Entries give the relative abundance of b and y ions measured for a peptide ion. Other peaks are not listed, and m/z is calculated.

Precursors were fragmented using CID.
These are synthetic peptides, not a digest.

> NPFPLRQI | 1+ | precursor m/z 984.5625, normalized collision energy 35
[
359.171 ... 14 (b_3)
416.262 ... 10 (y_3)
456.224 ... 2 (b_4)
529.346 ... 3 (y_4)
569.308 ... 16 (b_5)
626.398 ... 91 (y_5)
725.409 ... 98 (b_6)
773.467 ... 59 (y_6)
853.468 ... 100 (b_7)
870.520 ... 66 (y_7)
]

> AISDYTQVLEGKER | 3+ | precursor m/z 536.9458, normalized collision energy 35
[
175.119 ... 3 (y_1)
185.128 ... 100 (b_2)
216.632 ... 1 (y_3(2+))
245.143 ... 2 (y_4(2+))
272.160 ... 12 (b_3)
304.162 ... 2 (y_2)
309.664 ... 9 (y_5(2+))
366.206 ... 5 (y_6(2+))
387.187 ... 6 (b_4)
415.740 ... 4 (y_7(2+))
432.257 ... 1 (y_3)
479.769 ... 13 (y_8(2+))
489.278 ... 7 (y_4)
530.293 ... 30 (y_9(2+))
550.251 ... 3 (b_5)
618.321 ... 6 (y_5)
651.298 ... 2 (b_6)
653.338 ... 1 (b_12(2+))
669.338 ... 82 (y_11(2+))
717.859 ... 20 (b_13(2+))
731.405 ... 5 (y_6)
769.396 ... 13 (y_13(2+))
779.357 ... 1 (b_7)
830.473 ... 2 (y_7)
878.425 ... 1 (b_8)
991.509 ... 2 (b_9)
1120.552 ... 1 (b_10)
]

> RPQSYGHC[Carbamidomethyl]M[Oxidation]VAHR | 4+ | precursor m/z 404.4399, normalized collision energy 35
[
128.410 ... 1 (y_3(3+))
156.593 ... 3 (y_2(2+))
175.119 ... 7 (y_1)
191.614 ... 15 (b_3(2+))
192.111 ... 15 (y_3(2+))
235.130 ... 4 (b_4(2+))
241.645 ... 1 (y_4(2+))
254.161 ... 100 (b_2)
276.137 ... 1 (b_7(3+))
309.474 ... 10 (y_7(3+))
312.178 ... 55 (y_2)
315.163 ... 3 (y_5(2+))
316.661 ... 4 (b_5(2+))
328.481 ... 5 (y_8(3+))
329.480 ... 2 (b_8(3+))
345.172 ... 4 (b_6(2+))
382.220 ... 23 (b_3)
383.215 ... 61 (y_3)
395.178 ... 43 (y_6(2+))
411.847 ... 3 (y_10(3+))
413.701 ... 3 (b_7(2+))
435.194 ... 1 (b_11(3+))
463.708 ... 21 (y_7(2+))
469.252 ... 29 (b_4)
480.880 ... 5 (b_12(3+))
482.283 ... 11 (y_4)
486.884 ... 9 (y_12(3+))
492.219 ... 92 (y_8(2+))
493.717 ... 27 (b_8(2+))
567.234 ... 37 (b_9(2+))
573.750 ... 42 (y_9(2+))
617.266 ... 48 (y_10(2+))
629.319 ... 1 (y_5)
632.315 ... 3 (b_5)
652.287 ... 1 (b_11(2+))
681.296 ... 1 (y_11(2+))
689.337 ... 5 (b_6)
729.822 ... 1 (y_12(2+))
789.349 ... 4 (y_6)
826.395 ... 1 (b_7)
]

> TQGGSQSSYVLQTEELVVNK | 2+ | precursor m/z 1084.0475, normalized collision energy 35
[
344.156 ... 1 (b_4)
360.224 ... 25 (y_3)
431.188 ... 2 (b_5)
459.293 ... 17 (y_4)
559.247 ... 6 (b_6)
572.377 ... 16 (y_5)
636.364 ... 1 (y_11(2+))
646.279 ... 7 (b_7)
701.419 ... 14 (y_6)
733.311 ... 6 (b_8)
761.412 ... 2 (y_13(2+))
804.928 ... 4 (y_14(2+))
830.462 ... 17 (y_7)
896.374 ... 12 (b_9)
912.473 ... 5 (y_16(2+))
931.509 ... 59 (y_8)
940.984 ... 6 (y_17(2+))
969.494 ... 25 (y_18(2+))
995.443 ... 26 (b_10)
1033.524 ... 7 (y_19(2+))
1059.568 ... 52 (y_9)
1108.527 ... 13 (b_11)
1172.652 ... 100 (y_10)
1236.585 ... 19 (b_12)
1271.721 ... 53 (y_11)
1337.633 ... 5 (b_13)
1434.784 ... 25 (y_12)
1466.676 ... 5 (b_14)
1521.816 ... 28 (y_13)
1595.718 ... 5 (b_15)
1608.848 ... 24 (y_14)
1708.802 ... 11 (b_16)
1736.906 ... 6 (y_15)
1807.871 ... 20 (b_17)
1823.938 ... 2 (y_16)
1880.960 ... 2 (y_17)
1906.939 ... 14 (b_18)
1937.981 ... 5 (y_18)
]

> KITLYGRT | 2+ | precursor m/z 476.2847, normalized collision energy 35
[
242.186 ... 8 (b_2)
276.167 ... 1 (y_2)
305.171 ... 1 (y_5(2+))
310.194 ... 1 (b_5(2+))
333.188 ... 8 (y_3)
338.705 ... 1 (b_6(2+))
343.234 ... 3 (b_3)
355.695 ... 1 (y_6(2+))
412.237 ... 1 (y_7(2+))
416.756 ... 10 (b_7(2+))
456.318 ... 6 (b_4)
496.251 ... 19 (y_4)
609.336 ... 14 (y_5)
619.381 ... 4 (b_5)
676.403 ... 1 (b_6)
710.383 ... 100 (y_6)
823.467 ... 48 (y_7)
832.504 ... 1 (b_7)
]

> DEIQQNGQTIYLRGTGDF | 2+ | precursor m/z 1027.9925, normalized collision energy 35
[
338.135 ... 1 (y_3)
358.161 ... 2 (b_3)
439.182 ... 1 (y_4)
486.219 ... 2 (b_4)
496.204 ... 4 (y_5)
521.272 ... 1 (y_9(2+))
614.278 ... 4 (b_5)
652.305 ... 31 (y_6)
664.336 ... 1 (y_12(2+))
721.357 ... 1 (y_13(2+))
728.321 ... 6 (b_6)
765.389 ... 30 (y_7)
780.394 ... 2 (b_13(2+))
785.342 ... 6 (b_7)
785.386 ... 6 (y_14(2+))
808.905 ... 1 (b_14(2+))
849.416 ... 20 (y_15(2+))
859.429 ... 8 (b_15(2+))
887.940 ... 2 (b_16(2+))
905.958 ... 16 (y_16(2+))
913.401 ... 7 (b_8)
928.452 ... 100 (y_8)
945.453 ... 17 (b_17(2+))
970.479 ... 1 (y_17(2+))
1014.449 ... 4 (b_9)
1041.536 ... 13 (y_9)
1127.533 ... 19 (b_10)
1142.584 ... 19 (y_10)
1270.643 ... 3 (y_11)
1290.596 ... 8 (b_11)
1327.664 ... 13 (y_12)
1403.680 ... 7 (b_12)
1441.707 ... 12 (y_13)
1559.781 ... 9 (b_13)
1569.766 ... 7 (y_14)
1616.803 ... 2 (b_14)
1697.824 ... 1 (y_15)
1717.850 ... 1 (b_15)
1774.872 ... 1 (b_16)
1810.908 ... 1 (y_16)
1889.899 ... 1 (b_17)
]

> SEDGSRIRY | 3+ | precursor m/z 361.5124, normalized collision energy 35
[
182.081 ... 12 (y_1)
217.082 ... 21 (b_2)
226.137 ... 1 (y_3(2+))
304.187 ... 1 (y_4(2+))
316.635 ... 2 (b_6(2+))
332.109 ... 2 (b_3)
338.182 ... 1 (y_2)
347.703 ... 4 (y_5(2+))
373.177 ... 1 (b_7(2+))
376.214 ... 8 (y_6(2+))
389.130 ... 1 (b_4)
433.728 ... 100 (y_7(2+))
451.228 ... 5 (b_8(2+))
451.266 ... 5 (y_3)
476.162 ... 9 (b_5)
498.249 ... 12 (y_8(2+))
607.367 ... 1 (y_4)
632.263 ... 2 (b_6)
]

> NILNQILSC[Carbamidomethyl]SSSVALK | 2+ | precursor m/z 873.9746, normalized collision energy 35
[
260.197 ... 3 (y_2)
331.234 ... 23 (y_3)
341.218 ... 8 (b_3)
426.218 ... 1 (y_8(2+))
430.302 ... 6 (y_4)
455.261 ... 4 (b_4)
517.334 ... 10 (y_5)
526.276 ... 1 (y_10(2+))
583.320 ... 14 (b_5)
604.366 ... 11 (y_6)
646.848 ... 2 (y_12(2+))
691.398 ... 21 (y_7)
696.404 ... 28 (b_6)
703.869 ... 3 (y_13(2+))
760.411 ... 43 (y_14(2+))
809.488 ... 26 (b_7)
816.953 ... 2 (y_15(2+))
851.429 ... 39 (y_8)
896.520 ... 7 (b_8)
938.461 ... 100 (y_9)
1051.545 ... 95 (y_10)
1056.551 ... 7 (b_9)
1143.583 ... 5 (b_10)
1164.629 ... 33 (y_11)
1230.615 ... 5 (b_11)
1292.688 ... 16 (y_12)
1317.647 ... 3 (b_12)
1406.731 ... 26 (y_13)
1416.715 ... 11 (b_13)
1487.752 ... 7 (b_14)
1519.815 ... 9 (y_14)
1600.836 ... 9 (b_15)
]